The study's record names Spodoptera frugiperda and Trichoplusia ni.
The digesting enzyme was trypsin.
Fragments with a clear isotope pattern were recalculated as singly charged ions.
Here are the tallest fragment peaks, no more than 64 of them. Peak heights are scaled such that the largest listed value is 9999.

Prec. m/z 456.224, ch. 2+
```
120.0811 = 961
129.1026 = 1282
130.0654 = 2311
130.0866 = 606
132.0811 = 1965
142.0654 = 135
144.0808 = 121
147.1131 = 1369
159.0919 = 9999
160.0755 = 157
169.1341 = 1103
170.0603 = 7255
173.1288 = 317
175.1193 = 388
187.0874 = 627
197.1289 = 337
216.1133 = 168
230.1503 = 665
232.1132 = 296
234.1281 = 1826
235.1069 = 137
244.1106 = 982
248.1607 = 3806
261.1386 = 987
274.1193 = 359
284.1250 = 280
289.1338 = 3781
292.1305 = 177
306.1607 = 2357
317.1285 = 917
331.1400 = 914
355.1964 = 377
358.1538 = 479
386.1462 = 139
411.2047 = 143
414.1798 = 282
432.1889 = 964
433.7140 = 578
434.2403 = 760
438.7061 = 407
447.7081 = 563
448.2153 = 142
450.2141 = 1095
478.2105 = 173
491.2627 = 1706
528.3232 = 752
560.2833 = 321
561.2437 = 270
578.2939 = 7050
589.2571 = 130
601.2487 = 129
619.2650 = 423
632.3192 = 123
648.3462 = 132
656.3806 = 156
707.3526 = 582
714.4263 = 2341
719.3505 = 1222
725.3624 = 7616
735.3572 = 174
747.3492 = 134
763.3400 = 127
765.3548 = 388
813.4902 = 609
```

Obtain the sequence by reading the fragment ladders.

The precursor at m/z 456.224 with charge 2+ has a neutral mass of 910.433 Da.

y series | from C-terminus | start H2O + H+ (19.018):
y1 147.1131: +128.0953 = K
y2 248.1607: +101.0476 = T
y3 434.2403: +186.0796 = W
y4 491.2627: +57.0224 = G
y5 578.2939: +87.0312 = S
y6 725.3624: +147.0685 = F
What remains between the final y ion and the whole peptide (MH+)? 186.08 = W

Spectrum assigned to WFSGWTK (calc. 910.434 Da).

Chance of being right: 99%
Fragment annotation:
147.1131 y1
248.1607 y2
434.2403 y3
491.2627 y4
578.2939 y5
725.3624 y6
478.2105 b4
129.1026 y1-18
130.0866 y1-17
230.1503 y2-18
560.2833 y5-18
707.3526 y6-18
306.1607 a2
450.2141 a4
447.7081 parent-17(2+)
216.1133 internal-GW-28
235.1069 internal-FS
244.1106 internal-GW
274.1193 internal-FSG-18
292.1305 internal-FSG
331.1400 internal-SGW
432.1889 internal-SGWT
120.0811 imm(F)
159.0919 imm(W)